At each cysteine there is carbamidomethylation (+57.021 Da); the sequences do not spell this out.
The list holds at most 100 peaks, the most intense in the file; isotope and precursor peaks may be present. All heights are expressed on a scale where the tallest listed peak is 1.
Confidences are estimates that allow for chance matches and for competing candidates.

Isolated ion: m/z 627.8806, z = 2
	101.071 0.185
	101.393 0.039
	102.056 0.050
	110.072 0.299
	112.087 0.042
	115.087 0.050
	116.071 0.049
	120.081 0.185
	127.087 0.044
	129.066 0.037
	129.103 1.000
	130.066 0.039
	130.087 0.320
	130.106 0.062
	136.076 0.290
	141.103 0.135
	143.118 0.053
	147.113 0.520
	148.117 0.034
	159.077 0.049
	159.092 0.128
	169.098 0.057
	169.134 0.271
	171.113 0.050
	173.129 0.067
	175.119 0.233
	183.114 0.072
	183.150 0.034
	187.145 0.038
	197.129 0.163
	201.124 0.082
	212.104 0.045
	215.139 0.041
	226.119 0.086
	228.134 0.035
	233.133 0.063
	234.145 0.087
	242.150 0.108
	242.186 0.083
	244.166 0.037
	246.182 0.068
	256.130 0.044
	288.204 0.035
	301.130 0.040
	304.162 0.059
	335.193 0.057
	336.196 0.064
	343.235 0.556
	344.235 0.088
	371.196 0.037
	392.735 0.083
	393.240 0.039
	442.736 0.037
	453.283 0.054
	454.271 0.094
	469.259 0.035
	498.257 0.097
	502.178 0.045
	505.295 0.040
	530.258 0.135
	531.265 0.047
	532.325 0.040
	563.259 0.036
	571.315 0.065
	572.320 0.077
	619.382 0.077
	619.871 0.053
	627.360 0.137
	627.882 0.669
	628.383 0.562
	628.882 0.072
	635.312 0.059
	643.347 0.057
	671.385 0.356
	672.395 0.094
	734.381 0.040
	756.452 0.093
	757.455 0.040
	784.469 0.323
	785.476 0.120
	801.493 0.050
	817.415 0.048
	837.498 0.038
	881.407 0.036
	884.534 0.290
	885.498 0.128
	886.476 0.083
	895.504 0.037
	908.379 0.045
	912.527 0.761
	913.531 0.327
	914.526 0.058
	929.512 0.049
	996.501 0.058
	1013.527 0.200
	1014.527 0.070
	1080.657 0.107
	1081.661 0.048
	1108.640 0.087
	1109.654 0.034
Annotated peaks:
y1: 147.113
y2: 246.182
y3: 343.235
b6: 572.320
b7: 671.385
b7²⁺: 336.196
b8: 784.469
b8²⁺: 392.735
b9: 912.527
b10²⁺: 505.295
b11: 1108.640
y1-H2O: 129.103
y1-NH3: 130.087
y4-H2O: 453.283
y4-NH3: 454.271
b9-NH3: 895.504
a9: 884.534
a11: 1080.657
p²⁺: 627.882
imm Q: 101.071
imm R-NH3: 112.087
y1-H2O iso1: 130.106
y1 iso1: 148.117
y3 iso1: 344.235
b8²⁺ iso1: 393.240
p²⁺ iso1: 628.383
p²⁺ iso2: 628.882
b8 iso1: 785.476
b9 iso1: 913.531
a11 iso1: 1081.661
Possible peptides:
* RVGTASVLQPVK, probability 98%
Modified residues: none
Molecular formula: C55H99N17O16
Precursor mass error: +0.9 ppm
Backbone bonds with an ion: 6 of 11
Stretches of unproven order: R1-S6

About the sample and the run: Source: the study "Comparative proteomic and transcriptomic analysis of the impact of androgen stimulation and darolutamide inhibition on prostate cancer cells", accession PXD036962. The sample was taken from Homo sapiens. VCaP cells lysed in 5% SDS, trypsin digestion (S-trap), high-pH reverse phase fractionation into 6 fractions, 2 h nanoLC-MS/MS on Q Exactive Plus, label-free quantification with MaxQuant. Conditions of this sample: strain: VCaP; material: prostate cancer cell line. The digest was prepared with trypsin. Data were collected with HCD fragmentation on Q Exactive Plus.